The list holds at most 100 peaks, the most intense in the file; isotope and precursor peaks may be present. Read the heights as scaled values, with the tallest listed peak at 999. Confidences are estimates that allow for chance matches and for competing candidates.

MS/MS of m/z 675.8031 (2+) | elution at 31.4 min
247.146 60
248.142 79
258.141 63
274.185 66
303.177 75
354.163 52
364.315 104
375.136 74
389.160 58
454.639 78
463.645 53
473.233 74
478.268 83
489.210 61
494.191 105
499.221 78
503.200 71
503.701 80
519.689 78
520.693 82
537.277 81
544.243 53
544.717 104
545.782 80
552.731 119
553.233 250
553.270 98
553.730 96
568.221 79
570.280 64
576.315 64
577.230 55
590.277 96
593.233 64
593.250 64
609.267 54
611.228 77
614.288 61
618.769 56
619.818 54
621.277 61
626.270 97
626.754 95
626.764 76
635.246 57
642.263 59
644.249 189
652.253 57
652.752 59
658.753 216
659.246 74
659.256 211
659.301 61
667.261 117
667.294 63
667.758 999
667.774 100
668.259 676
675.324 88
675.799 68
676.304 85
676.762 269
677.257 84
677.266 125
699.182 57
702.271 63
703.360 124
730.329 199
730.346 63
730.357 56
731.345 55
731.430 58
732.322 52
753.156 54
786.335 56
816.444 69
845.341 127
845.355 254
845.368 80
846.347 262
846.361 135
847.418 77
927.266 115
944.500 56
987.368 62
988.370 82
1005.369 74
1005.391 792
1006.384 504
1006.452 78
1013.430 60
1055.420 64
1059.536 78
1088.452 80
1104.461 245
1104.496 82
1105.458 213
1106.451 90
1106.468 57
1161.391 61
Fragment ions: 1005.39 -> y7 | 845.36 -> y6 | 1104.46 -> y8 | 1105.46 -> y8 iso1 | 730.33 -> y5 | 846.36 -> y6 iso1 | 552.73 -> y8++ | 494.19 -> y7-H2O++ | 626.27 -> y9++ | 676.30 -> parent++ iso1 | 988.37 -> y7-NH3 | 503.70 -> y7++ iso1 | 303.18 -> y2 | 375.14 -> internal VC[Carbamidomethyl]D | 503.20 -> y7++ | 675.80 -> parent++ | 667.29 -> parent-NH3++ | 987.37 -> y7-H2O | 659.30 -> y4 | 621.28 -> b5 | 247.15 -> b2 | 642.26 -> y4-NH3 | 1106.47 -> y8 iso2
Proposed peptide: VFVC[Carbamidomethyl]DAY[Phospho]LQR, probability 99%
Molecular formula: C57H88N15O19PS; Backbone bonds with an ion: 7 of 9; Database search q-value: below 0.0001; Protein match: Zinc finger protein 628 (ZNF628, Q5EBL2); Neutral mass: 1349.592 Da

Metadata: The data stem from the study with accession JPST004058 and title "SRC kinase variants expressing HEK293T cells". Derived from Homo sapiens. The sample: strain: HEK293T; material: cell lysate; extract: TiO2 phosphopeptide enrichment. Proteins were cut into peptides with trypsin.